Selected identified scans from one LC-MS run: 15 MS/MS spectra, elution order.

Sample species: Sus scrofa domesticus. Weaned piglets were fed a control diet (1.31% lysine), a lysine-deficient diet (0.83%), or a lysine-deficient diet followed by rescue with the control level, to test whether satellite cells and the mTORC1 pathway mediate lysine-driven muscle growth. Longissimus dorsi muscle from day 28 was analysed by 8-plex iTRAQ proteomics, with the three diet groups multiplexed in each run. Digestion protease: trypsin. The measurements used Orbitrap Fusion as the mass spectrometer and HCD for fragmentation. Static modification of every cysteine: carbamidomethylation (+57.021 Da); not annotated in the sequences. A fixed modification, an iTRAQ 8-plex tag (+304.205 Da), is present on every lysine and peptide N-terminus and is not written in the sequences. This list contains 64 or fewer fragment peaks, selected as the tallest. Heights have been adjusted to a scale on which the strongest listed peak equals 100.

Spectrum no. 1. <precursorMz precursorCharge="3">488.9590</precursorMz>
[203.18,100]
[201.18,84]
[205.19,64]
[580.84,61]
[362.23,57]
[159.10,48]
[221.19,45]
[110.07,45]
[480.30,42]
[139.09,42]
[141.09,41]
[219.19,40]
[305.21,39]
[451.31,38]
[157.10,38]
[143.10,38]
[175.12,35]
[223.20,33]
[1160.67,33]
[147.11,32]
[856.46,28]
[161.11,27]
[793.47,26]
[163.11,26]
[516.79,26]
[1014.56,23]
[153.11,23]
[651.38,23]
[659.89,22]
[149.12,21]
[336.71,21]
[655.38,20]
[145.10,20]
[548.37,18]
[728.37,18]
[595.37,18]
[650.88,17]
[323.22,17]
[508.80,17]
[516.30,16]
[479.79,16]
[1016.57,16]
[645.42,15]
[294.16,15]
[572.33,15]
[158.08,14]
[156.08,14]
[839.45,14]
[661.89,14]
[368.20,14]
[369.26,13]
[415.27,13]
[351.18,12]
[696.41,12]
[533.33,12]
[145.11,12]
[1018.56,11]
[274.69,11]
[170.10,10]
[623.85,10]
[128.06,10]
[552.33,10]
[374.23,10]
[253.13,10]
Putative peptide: GPGRPTGSK (prob. 90%)
Marked peaks: b(1) at 362.23, y(1) at 451.31, y(5) at 793.47, b(8) at 1014.56, b(4)++ at 336.71, b(4)-NH3 at 655.38, y(3) at 595.37, b(3) at 516.30, y(4) at 696.41, y(8)++ at 552.33

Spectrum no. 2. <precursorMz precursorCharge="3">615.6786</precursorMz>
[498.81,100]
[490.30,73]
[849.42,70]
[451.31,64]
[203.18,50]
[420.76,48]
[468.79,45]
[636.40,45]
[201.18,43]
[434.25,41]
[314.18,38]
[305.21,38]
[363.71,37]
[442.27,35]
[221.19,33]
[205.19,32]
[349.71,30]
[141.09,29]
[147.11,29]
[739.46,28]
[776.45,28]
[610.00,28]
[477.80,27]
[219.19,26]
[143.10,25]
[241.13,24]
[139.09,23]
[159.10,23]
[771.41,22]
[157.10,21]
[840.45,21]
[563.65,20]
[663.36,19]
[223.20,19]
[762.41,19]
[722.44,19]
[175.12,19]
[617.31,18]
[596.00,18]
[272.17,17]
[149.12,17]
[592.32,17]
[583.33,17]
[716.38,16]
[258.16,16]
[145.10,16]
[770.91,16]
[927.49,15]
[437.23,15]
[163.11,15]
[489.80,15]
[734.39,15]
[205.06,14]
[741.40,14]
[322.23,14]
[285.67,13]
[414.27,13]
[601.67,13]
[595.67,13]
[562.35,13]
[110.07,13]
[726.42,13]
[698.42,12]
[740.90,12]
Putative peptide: ESAAADTRPTIRPR (prob. 99%)
Marked peaks: y(8)++ at 498.81, y(8)-NH3++ at 490.30, b(6) at 849.42, b(1) at 434.25, y(6) at 739.46, prec-NH3+++ at 610.00, b(4) at 663.36, y(6)-NH3 at 722.44, y(1) at 175.12, y(2) at 272.17, b(3) at 592.32, y(10)-NH3++ at 583.33, b(5)-H2O at 716.38, y(8)-H2O++ at 489.80, b(5) at 734.39

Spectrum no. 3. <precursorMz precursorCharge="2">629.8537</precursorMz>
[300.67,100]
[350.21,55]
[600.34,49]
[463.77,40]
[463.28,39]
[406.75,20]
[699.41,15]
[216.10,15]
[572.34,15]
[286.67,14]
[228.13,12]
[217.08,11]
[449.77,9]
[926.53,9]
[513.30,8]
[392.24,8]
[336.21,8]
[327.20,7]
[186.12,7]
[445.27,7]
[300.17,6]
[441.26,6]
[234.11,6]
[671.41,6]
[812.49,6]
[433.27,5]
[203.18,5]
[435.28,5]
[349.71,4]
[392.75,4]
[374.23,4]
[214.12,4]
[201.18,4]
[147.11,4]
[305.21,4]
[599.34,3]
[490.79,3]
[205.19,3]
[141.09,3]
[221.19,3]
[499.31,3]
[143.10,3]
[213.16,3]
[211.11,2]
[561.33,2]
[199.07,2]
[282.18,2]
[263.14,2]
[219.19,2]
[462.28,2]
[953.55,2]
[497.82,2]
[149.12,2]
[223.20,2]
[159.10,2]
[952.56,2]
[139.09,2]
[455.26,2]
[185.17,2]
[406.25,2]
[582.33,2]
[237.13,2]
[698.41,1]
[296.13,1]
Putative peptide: SAHVLNVQS (prob. 99%)
Marked peaks: b(4)++ at 350.21, b(3) at 600.34, b(6)++ at 463.77, b(2) at 463.28, b(5)++ at 406.75, b(4) at 699.41, y(2)-H2O at 216.10, a(3) at 572.34, internal LN at 228.13, y(2)-NH3 at 217.08, b(6) at 926.53, b(7)++ at 513.30, b(1) at 392.24, internal VLN at 327.20, internal NV-CO at 186.12, b(2)-H2O at 445.27, y(2) at 234.11, a(4) at 671.41, b(5) at 812.49, a(2) at 435.28, internal NV at 214.12, internal VL at 213.16, b(6)-NH3++ at 455.26, internal VL-CO at 185.17, b(3)-H2O at 582.33, internal HV at 237.13

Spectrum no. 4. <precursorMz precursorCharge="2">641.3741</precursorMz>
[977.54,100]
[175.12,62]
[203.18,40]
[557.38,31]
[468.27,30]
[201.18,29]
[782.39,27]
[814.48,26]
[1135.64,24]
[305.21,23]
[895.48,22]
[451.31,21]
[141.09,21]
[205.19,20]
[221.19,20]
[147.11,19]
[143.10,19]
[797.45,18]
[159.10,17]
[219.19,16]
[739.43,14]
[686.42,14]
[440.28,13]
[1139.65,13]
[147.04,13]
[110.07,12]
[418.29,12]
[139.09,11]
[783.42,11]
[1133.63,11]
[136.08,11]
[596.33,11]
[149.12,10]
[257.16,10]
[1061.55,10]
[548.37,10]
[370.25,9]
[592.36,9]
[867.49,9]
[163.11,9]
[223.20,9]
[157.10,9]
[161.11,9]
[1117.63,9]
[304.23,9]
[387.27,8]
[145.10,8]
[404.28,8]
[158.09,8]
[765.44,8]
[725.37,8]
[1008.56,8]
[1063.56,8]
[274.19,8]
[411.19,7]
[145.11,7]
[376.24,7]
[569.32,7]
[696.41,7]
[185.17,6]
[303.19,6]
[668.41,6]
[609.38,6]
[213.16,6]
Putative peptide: YQEGILVR (prob. 99%)
Marked peaks: y(1) at 175.12, y(5) at 557.38, b(1) at 468.27, b(4) at 782.39, y(7) at 814.48, b(5) at 895.48, y(7)-NH3 at 797.45, y(6) at 686.42, a(1) at 440.28, imm(Y) at 136.08, b(2) at 596.33, y(2)-NH3 at 257.16, y(3)-NH3 at 370.25, a(5) at 867.49, y(3) at 387.27, y(1)-NH3 at 158.09, b(3) at 725.37, b(6) at 1008.56, y(2) at 274.19, y(6)-H2O at 668.41

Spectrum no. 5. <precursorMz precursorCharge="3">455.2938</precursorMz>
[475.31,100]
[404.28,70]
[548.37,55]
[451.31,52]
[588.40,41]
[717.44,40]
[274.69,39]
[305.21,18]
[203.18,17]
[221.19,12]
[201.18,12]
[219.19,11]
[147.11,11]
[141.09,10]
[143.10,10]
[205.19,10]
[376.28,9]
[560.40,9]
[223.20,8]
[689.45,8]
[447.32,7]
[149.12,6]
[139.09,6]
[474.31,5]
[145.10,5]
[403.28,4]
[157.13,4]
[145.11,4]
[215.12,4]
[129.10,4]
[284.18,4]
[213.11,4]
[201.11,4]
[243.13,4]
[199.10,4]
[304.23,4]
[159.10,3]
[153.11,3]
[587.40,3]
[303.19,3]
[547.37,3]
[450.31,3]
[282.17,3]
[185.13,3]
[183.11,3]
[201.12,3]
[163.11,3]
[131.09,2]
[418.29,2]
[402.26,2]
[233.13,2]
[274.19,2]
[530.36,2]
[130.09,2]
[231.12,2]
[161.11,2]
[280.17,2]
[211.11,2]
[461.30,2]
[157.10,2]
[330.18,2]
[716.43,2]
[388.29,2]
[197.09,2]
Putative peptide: VAIEVPK (prob. 95%)
Marked peaks: b(2) at 475.31, b(1) at 404.28, y(2) at 548.37, y(1) at 451.31, b(3) at 588.40, b(4) at 717.44, y(2)++ at 274.69, intact tag at 305.21, a(1) at 376.28, a(3) at 560.40, a(4) at 689.45, a(2) at 447.32, internal IE at 243.13, y(2)-H2O at 530.36

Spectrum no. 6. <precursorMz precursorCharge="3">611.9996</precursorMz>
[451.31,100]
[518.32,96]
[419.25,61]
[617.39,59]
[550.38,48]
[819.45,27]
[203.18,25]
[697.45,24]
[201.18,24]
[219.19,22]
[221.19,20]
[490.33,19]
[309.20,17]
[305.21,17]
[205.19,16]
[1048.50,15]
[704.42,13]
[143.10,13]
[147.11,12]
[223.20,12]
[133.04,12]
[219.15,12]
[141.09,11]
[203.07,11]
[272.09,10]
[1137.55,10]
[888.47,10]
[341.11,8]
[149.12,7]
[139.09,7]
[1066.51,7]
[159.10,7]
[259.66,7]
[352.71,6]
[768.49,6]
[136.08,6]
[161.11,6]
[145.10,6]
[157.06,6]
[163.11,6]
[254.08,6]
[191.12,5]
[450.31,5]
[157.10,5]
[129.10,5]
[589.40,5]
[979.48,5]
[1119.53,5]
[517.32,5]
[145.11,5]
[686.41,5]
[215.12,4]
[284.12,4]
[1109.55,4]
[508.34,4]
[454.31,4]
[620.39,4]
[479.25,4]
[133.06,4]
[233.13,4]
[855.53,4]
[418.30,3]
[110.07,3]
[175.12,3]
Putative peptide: NVVSDCSAFVK (prob. 99%)
Marked peaks: y(1) at 451.31, b(2) at 518.32, b(1) at 419.25, b(3) at 617.39, y(2) at 550.38, b(5) at 819.45, y(3) at 697.45, a(2) at 490.33, b(7)-H2O at 1048.50, b(4) at 704.42, imm(C(cam)) at 133.04, internal SD at 203.07, b(8) at 1137.55, b(7) at 1066.51, y(4) at 768.49, a(3) at 589.40, b(6) at 979.48, b(8)-H2O at 1119.53, b(4)-H2O at 686.41, a(8) at 1109.55, y(5) at 855.53

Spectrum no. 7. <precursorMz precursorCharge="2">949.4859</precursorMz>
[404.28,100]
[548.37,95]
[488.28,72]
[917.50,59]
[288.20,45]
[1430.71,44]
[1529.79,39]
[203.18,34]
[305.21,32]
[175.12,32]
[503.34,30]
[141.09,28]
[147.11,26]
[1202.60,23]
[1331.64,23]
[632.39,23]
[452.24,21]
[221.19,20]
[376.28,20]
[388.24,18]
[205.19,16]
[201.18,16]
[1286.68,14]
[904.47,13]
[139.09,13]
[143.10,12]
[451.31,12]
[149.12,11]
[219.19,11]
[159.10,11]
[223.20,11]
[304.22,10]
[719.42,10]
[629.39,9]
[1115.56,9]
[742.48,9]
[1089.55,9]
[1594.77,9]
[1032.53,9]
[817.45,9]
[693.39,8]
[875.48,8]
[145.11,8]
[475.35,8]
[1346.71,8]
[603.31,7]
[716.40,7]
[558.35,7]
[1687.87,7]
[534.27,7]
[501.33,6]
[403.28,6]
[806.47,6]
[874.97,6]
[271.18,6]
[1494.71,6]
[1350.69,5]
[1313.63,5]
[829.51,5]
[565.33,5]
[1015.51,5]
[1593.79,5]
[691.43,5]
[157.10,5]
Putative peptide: VVESM(+15.99)QSTLDAEIR (prob. 99%)
Marked peaks: b(1) at 404.28, y(4) at 488.28, prec-CH4SO++ at 917.50, y(2) at 288.20, y(13)-CH4SO at 1430.71, y(1) at 175.12, b(2) at 503.34, y(11)-CH4SO at 1202.60, y(12)-CH4SO at 1331.64, b(3) at 632.39, a(1) at 376.28, y(8) at 904.47, b(4) at 719.42, y(10)-CH4SO at 1115.56, y(9) at 1032.53, y(7) at 817.45, a(2) at 475.35, b(10)-CH4SO at 1346.71, y(5) at 603.31, y(6) at 716.40, y(2)-NH3 at 271.18, y(13) at 1494.71, y(9)-NH3 at 1015.51, a(4) at 691.43

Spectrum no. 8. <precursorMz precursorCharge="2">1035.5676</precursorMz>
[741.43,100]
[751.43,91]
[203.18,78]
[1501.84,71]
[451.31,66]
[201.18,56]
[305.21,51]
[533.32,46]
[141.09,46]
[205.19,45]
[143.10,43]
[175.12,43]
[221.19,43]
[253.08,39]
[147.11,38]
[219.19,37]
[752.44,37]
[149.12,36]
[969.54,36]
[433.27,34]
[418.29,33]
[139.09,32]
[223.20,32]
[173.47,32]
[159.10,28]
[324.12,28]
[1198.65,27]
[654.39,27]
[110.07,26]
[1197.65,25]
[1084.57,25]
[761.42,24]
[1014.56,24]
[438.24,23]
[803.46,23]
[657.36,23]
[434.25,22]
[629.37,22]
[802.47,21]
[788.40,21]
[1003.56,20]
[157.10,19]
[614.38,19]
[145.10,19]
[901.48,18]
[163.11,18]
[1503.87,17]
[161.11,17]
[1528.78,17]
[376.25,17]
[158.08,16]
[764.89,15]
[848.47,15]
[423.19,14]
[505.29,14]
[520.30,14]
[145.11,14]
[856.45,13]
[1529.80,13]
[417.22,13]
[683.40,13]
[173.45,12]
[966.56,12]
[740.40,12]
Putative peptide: QSHMLLIEDM(+15.99)TK (prob. 90%)
Marked peaks: y(1) at 451.31, intact tag at 305.21, b(1) at 433.27, imm(H) at 110.07, b(6) at 1014.56, b(3) at 657.36, a(3) at 629.37, b(4) at 788.40, prec-CH4SO++ at 1003.56, b(5) at 901.48, b(2) at 520.30

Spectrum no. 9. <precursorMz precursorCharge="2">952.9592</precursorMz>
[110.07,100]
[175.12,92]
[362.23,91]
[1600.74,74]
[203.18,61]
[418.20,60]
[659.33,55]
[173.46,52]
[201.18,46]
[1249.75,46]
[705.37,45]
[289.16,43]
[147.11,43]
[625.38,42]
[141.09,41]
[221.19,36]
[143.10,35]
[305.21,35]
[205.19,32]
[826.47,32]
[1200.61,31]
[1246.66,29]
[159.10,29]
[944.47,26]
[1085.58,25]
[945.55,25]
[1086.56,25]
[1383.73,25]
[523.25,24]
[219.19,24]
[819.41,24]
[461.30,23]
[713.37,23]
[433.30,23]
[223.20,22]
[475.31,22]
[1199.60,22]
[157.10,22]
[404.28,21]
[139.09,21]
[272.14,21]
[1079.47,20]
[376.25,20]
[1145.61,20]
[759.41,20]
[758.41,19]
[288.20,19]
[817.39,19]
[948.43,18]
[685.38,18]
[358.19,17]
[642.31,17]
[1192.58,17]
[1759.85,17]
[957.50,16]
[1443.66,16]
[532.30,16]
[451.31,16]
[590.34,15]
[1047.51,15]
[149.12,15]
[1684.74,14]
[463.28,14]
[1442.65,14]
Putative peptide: GTSYLMMGQVDENR (prob. 99%)
Marked peaks: y(1) at 175.12, b(1) at 362.23, y(3) at 418.20, y(2) at 289.16, b(5) at 826.47, b(4) at 713.37, y(2)-NH3 at 272.14, y(9) at 1079.47, y(7) at 817.39, y(8) at 948.43, a(4) at 685.38, b(6) at 957.50, y(12) isotope at 1443.66, b(3)-H2O at 532.30, b(2) at 463.28, y(12) at 1442.65

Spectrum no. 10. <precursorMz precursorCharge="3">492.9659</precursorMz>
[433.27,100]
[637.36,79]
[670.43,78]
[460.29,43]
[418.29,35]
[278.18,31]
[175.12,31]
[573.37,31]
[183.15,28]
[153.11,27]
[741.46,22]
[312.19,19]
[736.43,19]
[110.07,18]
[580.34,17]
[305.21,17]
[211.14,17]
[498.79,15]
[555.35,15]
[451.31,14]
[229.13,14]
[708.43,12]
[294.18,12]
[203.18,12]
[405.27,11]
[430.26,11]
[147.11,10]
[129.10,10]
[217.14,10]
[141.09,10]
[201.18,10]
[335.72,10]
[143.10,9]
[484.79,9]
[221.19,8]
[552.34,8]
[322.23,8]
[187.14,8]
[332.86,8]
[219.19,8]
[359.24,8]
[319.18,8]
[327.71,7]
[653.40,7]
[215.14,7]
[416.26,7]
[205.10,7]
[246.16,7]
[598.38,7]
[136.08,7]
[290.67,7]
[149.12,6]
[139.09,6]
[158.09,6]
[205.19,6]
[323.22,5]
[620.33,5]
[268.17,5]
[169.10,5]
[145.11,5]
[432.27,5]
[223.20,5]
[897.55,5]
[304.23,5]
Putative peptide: QFGVAPLTIAR (prob. 99%)
Marked peaks: b(3) at 637.36, y(6) at 670.43, y(4) at 460.29, y(1) at 175.12, y(5) at 573.37, internal PL-CO at 183.15, y(7) at 741.46, internal PLT at 312.19, b(4) at 736.43, b(2) at 580.34, internal PL at 211.14, y(2)-NH3 at 229.13, a(4) at 708.43, internal PLT-H2O at 294.18, y(6)++ at 335.72, a(2) at 552.34, internal LT-CO at 187.14, y(3) at 359.24, y(6)-NH3 at 653.40, internal LT at 215.14, internal FG at 205.10, y(2) at 246.16, y(1)-NH3 at 158.09, b(3)-NH3 at 620.33, internal VAP at 268.17, internal AP at 169.10, y(9) at 897.55

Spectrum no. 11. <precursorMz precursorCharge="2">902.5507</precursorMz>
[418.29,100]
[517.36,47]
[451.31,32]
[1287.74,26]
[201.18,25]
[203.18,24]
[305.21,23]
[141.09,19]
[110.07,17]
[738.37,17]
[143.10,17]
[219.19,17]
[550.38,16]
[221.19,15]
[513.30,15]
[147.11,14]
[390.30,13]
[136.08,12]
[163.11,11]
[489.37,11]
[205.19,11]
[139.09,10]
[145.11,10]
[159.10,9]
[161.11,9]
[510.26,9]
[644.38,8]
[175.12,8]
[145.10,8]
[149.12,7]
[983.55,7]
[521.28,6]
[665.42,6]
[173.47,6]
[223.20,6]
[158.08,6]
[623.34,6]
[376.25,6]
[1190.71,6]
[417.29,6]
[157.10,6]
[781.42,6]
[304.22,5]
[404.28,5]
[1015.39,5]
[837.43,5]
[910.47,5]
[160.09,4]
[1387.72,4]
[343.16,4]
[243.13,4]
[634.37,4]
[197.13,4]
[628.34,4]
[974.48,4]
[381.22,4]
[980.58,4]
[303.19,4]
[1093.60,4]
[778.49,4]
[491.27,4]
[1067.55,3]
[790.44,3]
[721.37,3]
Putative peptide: LVPPSVELDVK (prob. 99%)
Marked peaks: b(1) at 418.29, b(2) at 517.36, y(1) at 451.31, y(9) at 1287.74, y(2) at 550.38, a(1) at 390.30, a(2) at 489.37, internal PPSVE at 510.26, y(9)++ at 644.38, y(3) at 665.42, internal PPSVEL at 623.34, y(8) at 1190.71, y(4) at 778.49

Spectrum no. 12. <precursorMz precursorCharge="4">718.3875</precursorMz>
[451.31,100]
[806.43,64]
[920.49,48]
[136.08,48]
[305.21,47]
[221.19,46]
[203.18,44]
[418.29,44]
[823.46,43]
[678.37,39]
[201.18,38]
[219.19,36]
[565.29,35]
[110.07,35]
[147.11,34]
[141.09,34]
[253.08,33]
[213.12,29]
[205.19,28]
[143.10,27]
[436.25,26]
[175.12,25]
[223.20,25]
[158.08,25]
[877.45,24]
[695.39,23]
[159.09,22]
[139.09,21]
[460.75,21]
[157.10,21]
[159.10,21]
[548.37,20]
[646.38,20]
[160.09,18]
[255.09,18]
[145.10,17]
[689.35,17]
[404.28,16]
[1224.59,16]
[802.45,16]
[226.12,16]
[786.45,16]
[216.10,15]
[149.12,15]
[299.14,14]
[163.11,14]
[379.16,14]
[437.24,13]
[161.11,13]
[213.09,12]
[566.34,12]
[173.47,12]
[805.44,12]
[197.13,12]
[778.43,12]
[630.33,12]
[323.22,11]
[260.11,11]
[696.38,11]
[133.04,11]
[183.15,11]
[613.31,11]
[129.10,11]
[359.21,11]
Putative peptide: INNACFEAVVVTNTIPQEDK (prob. 90%)
Marked peaks: y(1) at 451.31, y(4)-NH3 at 806.43, y(5) at 920.49, b(1) at 418.29, y(4) at 823.46, y(3)-NH3 at 678.37, b(5) at 877.45, y(3) at 695.39, y(5)++ at 460.75, b(3) at 646.38, b(8) at 1224.59, y(2) at 566.34, y(4)-H2O at 805.44, imm(C(cam)) at 133.04

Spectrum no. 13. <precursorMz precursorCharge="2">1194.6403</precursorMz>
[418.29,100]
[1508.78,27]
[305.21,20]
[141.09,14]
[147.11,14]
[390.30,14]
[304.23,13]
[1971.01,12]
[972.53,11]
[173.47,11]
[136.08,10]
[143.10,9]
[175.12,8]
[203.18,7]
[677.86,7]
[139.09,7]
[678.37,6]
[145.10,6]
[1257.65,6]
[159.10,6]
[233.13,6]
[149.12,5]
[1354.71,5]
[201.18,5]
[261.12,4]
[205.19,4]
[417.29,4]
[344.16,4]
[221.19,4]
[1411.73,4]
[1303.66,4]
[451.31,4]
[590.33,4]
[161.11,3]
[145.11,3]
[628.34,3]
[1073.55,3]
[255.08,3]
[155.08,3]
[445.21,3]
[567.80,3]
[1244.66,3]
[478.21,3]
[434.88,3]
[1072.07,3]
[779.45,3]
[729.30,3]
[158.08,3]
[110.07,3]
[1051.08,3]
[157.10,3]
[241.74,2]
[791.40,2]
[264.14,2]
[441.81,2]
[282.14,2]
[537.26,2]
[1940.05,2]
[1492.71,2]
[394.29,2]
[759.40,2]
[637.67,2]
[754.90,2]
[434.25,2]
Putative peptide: LPYTTPGPPSTPWVTNVTR (prob. 99%)
Marked peaks: b(1) at 418.29, y(14) at 1508.78, a(1) at 390.30, y(18) at 1971.01, y(8) at 972.53, imm(Y) at 136.08, y(1) at 175.12, y(12)++ at 677.86, y(11) at 1257.65, internal PY-CO at 233.13, y(12) at 1354.71, internal PY at 261.12, y(13) at 1411.73, y(5) at 590.33, y(9) at 1073.55, internal PG at 155.08, b(4) at 779.45, internal PPS-H2O at 264.14, internal PPS at 282.14, internal PGPPST at 537.26, y(14)++ at 754.90

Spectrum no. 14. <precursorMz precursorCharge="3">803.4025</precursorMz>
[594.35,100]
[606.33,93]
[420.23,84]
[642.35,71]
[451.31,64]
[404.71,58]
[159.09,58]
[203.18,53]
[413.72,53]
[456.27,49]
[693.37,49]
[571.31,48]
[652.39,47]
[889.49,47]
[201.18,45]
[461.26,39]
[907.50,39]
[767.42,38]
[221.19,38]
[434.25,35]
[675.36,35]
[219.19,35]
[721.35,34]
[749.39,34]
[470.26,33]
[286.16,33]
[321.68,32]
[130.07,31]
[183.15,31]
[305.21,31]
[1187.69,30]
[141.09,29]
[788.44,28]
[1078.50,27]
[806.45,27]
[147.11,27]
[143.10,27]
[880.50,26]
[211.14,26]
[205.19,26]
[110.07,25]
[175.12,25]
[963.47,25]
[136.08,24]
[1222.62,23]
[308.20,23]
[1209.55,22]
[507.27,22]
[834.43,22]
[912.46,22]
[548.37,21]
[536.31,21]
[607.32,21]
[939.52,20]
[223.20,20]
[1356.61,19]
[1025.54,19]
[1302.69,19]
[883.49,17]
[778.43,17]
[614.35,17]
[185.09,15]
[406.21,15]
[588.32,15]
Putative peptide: EHAPSIIFMDEIDSIGSSR (prob. 99%)
Marked peaks: y(6) at 606.33, b(3) at 642.35, b(5)-H2O++ at 404.71, b(5)++ at 413.72, b(2) at 571.31, b(6)-H2O++ at 461.26, b(1) at 434.25, y(7) at 721.35, b(6)++ at 470.26, b(2)++ at 286.16, b(3)++ at 321.68, y(10) at 1078.50, imm(H) at 110.07, y(1) at 175.12, y(9) at 963.47, y(11) at 1209.55, y(8) at 834.43, b(6) at 939.52, y(12) at 1356.61, a(3) at 614.35, y(4) at 406.21, y(6)-H2O at 588.32

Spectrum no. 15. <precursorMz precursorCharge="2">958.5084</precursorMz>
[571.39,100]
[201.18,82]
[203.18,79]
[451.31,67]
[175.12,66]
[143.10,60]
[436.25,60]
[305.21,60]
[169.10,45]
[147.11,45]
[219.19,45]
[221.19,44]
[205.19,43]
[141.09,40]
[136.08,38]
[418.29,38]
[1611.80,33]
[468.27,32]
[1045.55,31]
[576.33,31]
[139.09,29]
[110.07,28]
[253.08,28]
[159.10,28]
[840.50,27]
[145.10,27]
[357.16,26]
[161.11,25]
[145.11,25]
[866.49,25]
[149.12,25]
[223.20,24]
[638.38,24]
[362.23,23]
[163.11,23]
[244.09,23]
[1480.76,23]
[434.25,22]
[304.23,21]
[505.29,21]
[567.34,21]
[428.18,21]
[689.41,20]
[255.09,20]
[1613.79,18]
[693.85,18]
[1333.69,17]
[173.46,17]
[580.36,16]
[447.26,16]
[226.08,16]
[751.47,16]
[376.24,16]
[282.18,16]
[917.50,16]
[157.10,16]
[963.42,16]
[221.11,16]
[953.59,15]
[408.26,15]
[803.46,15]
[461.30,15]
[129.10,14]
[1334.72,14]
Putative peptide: MFGCYLGPDGLLLR (prob. 90%)
Marked peaks: y(5) at 571.39, y(1) at 175.12, b(1) at 436.25, imm(Y) at 136.08, y(8) at 840.50, y(13) at 1480.76, y(12) at 1333.69, y(9) at 953.59, a(1) at 408.26